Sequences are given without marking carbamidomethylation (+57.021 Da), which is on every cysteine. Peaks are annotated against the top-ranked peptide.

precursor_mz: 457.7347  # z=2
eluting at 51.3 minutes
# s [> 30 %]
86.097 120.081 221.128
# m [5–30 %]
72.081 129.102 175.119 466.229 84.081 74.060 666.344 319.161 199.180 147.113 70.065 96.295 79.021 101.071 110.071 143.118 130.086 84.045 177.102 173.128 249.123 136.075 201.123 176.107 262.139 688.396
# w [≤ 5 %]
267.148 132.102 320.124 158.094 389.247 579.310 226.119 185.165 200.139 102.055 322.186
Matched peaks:
147.113  y1 +K
262.139  y2 +D
319.161  y3 +G
466.229  y4 +F
579.310  y5 +L
666.344  y6 +S
249.123  b2 +TF
129.102  y1-H2O
130.086  y1-NH3
74.060  a1
221.128  a2
173.128  int(SL-CO)
201.123  int(SL)
320.124  int(FGD)
84.081  Imm-K-NH3
86.097  Imm-L/I
120.081  Imm-F
Shortlist:
* TFSLFGDK: 99%
Formula: C43H63N9O13; Calculated monoisotopic mass: 913.4545 Da; Precursor error: +0.3 ppm; Intensity explained: 67%; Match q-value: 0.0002; Species: Escherichia coli; Neutral mass: 913.455 Da; Order taken from the database: T1-F2

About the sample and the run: Taxon: Escherichia coli. The protein sample was treated with trypsin for digestion. MS/MS on Q Exactive, fragmentation by HCD.